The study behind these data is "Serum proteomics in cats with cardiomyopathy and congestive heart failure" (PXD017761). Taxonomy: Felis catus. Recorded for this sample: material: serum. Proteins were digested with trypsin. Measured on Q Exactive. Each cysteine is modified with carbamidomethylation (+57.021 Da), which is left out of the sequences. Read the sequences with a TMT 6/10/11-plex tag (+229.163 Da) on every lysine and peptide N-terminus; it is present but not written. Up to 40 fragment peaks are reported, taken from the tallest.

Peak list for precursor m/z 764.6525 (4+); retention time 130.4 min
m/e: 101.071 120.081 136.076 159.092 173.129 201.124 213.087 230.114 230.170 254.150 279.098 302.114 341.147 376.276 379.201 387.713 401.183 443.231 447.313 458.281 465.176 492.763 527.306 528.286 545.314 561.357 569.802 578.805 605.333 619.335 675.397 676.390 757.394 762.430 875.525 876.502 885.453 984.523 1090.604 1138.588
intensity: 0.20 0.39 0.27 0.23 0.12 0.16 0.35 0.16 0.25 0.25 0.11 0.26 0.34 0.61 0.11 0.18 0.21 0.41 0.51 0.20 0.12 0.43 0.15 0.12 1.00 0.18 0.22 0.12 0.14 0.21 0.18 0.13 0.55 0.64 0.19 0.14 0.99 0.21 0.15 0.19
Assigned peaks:
- b3, 545.314
- b6, 885.453
- y5, 762.430
- y1, 376.276
- b5, 757.394
- y2, 447.313
- F immonium, 120.081
- int(PD), 213.087
- int(PDQ), 341.147
- Y immonium, 136.076
- int(WD), 302.114
- cleaved tag, 230.170
- W immonium, 159.092
- y9^2, 619.335
- b7, 984.523
- int(VWD), 401.183
- Q immonium, 101.071
- b2, 458.281
- b9-H2O, 1138.588
- y4, 675.397
- y3, 561.357
- int(TV), 201.124
- b3-H2O, 527.306
- y8, 1090.604
- int(TV-CO), 173.129
- int(WDY), 465.176
- int(DY), 279.098
Potential peptides:
1. EVSPDQVATVVWDYFSQLSNNAK, 99%
Modifications: only the fixed ones
Mass error: +3.4 ppm
Share of listed intensity explained: 77%
Protein: Apolipoprotein A-IV (APOA4, M3W955)
Location: 21-43
Protein's organism: Felis catus
Residues the ladder does not order: E1-V2, P4-D5, A8-Y14, S16-L18